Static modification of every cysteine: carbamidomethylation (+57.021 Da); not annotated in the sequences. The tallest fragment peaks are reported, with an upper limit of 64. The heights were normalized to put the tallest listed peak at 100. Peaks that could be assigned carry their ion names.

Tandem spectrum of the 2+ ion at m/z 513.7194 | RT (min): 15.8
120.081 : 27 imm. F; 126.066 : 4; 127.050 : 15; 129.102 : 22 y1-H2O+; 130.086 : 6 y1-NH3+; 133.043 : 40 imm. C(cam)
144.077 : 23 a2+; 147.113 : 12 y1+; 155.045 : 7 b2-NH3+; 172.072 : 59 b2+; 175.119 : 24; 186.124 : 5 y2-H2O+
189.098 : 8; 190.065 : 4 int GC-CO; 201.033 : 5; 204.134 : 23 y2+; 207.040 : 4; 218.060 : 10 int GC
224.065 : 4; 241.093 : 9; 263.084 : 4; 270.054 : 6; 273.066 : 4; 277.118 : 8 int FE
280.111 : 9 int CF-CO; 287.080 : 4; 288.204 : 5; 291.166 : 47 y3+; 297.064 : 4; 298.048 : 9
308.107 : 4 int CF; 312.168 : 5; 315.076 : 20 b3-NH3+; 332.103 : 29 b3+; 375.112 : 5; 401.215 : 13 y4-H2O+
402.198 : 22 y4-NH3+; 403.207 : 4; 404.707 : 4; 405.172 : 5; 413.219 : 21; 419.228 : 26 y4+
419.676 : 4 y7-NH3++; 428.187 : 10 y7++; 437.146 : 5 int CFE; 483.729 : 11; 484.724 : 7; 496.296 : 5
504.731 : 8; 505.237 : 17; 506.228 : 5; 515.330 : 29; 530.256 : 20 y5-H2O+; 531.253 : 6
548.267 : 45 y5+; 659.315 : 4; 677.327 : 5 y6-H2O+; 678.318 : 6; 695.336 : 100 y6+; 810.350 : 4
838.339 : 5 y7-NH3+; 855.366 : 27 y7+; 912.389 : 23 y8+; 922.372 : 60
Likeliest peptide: NGCFEQSGK
Posterior probability: 0.99
Competing matches: -
PTMs: only the fixed ones | Molecular formula: C41H63N13O16S | Mass error: +0.6 ppm | Share of listed intensity explained: 68% | Bond coverage: 8 of 8 | Neutral mass: 1025.424 Da

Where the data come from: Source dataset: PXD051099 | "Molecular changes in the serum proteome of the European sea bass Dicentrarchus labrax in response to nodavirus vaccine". The sample was taken from Dicentrarchus labrax. Sample details: material: blood serum. Enzymatic digestion was performed using trypsin. Acquired on Orbitrap Exploris 480.